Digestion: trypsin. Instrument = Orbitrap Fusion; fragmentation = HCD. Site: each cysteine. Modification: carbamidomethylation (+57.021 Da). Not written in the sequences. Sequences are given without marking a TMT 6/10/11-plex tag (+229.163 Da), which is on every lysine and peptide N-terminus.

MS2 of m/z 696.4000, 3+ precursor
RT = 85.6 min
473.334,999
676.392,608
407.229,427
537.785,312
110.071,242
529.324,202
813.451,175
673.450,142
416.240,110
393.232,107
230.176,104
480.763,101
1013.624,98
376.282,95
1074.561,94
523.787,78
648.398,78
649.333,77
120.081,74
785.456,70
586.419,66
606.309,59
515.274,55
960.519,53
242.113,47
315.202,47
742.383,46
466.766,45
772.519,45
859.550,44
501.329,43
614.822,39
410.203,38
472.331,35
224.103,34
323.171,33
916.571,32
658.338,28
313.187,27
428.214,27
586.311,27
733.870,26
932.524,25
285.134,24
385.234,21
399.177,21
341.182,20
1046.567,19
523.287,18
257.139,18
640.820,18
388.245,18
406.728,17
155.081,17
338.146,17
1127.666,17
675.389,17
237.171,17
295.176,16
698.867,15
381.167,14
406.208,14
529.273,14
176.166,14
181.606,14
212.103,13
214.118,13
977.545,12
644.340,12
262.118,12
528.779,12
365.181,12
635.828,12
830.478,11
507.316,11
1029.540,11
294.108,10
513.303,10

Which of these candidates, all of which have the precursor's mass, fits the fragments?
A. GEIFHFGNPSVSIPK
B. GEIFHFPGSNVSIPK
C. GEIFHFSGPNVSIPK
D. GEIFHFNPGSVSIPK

D (GEIFHFNPGSVSIPK). Matched b and y ion counts: 17 for A, 15 for B, 15 for C and 23 for D.

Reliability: 0.99
Ions assigned: y1 (376.282) | y2 (473.334) | y2^2+ (237.171) | y3 (586.419) | y4 (673.450) | y5 (772.519) | y6 (859.550) | y7 (916.571) | y8 (1013.624) | y8^2+ (507.316) | y9 (1127.666) | b2 (416.240) | b3 (529.324) | b4 (676.392) | b5 (813.451) | b5^2+ (407.229) | b6 (960.519) | b6^2+ (480.763) | b7 (1074.561) | b7^2+ (537.785) | b8^2+ (586.311) | b9^2+ (614.822) | b10^2+ (658.338) | b7-H2O^2+ (528.779) | b7-NH3^2+ (529.273) | b9-NH3^2+ (606.309) | b10-H2O^2+ (649.333) | b11-H2O^2+ (698.867) | b12-H2O^2+ (742.383) | a2 (388.245) | a3 (501.329) | a4 (648.398) | a5 (785.456) | a6 (932.524) | a7 (1046.567) | internal PG (155.081) | internal NP (212.103) | internal PGS-H2O (224.103) | internal PGS (242.113) | internal FH-CO (257.139) | internal FN (262.118) | internal FH (285.134) | internal PGSV (341.182) | internal HFN (399.177) | internal PGSVS (428.214) | immonium H (110.071) | immonium F (120.081)